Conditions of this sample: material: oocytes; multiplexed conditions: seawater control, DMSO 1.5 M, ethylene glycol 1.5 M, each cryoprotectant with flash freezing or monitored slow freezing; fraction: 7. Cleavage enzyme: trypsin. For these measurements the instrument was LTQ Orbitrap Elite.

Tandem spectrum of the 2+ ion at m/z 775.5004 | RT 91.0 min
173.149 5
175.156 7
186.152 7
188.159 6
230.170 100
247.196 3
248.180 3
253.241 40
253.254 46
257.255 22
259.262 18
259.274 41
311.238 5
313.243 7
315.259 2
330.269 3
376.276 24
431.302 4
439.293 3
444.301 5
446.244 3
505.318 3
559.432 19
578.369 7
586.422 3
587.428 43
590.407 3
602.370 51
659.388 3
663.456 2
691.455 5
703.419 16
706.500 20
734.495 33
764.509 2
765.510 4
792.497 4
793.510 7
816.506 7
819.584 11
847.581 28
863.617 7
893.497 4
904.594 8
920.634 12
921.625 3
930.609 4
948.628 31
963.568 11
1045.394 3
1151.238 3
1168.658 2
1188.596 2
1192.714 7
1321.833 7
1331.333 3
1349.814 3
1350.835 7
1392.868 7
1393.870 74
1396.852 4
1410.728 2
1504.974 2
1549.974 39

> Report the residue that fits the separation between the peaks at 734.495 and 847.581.
Between the peaks lies a gap of 113.086, matching leucine or isoleucine (L/I), for which the residue mass is 113.084.

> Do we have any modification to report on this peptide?
Yes, list a TMT 6/10/11-plex tag on the N-terminus, a TMT 6/10/11-plex tag on K1 and a TMT 6/10/11-plex tag on K7.

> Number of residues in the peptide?
Its length is 7 residues.

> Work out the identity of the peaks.
376.276 y1+ +K(+229.16) | 505.318 y2+ +E | 602.370 y3+ +P | 703.419 y4+ +T | 816.506 y5+ +L | 963.568 y6+ +F | 587.428 b1+ +(+229.16)-K(+229.16) | 734.495 b2+ +F | 847.581 b3+ +L | 948.628 b4+ +T | 930.609 b4-H2O+ | 559.432 a1+ | 706.500 a2+ | 819.584 a3+ | 920.634 a4+ | 230.170 intact tag

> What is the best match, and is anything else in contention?
(+229.16)-K(+229.16)FLTPEK(+229.16)
Reliability: 99%

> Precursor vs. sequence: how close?
Taking 775.4997 as the calculated m/z, the error equals +0.9 ppm.

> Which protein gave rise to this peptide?
Collagen, type VI, alpha (MGAL_10B062015, A0A8B6DPQ7), residues 378 to 384 (shared; other genes: 2).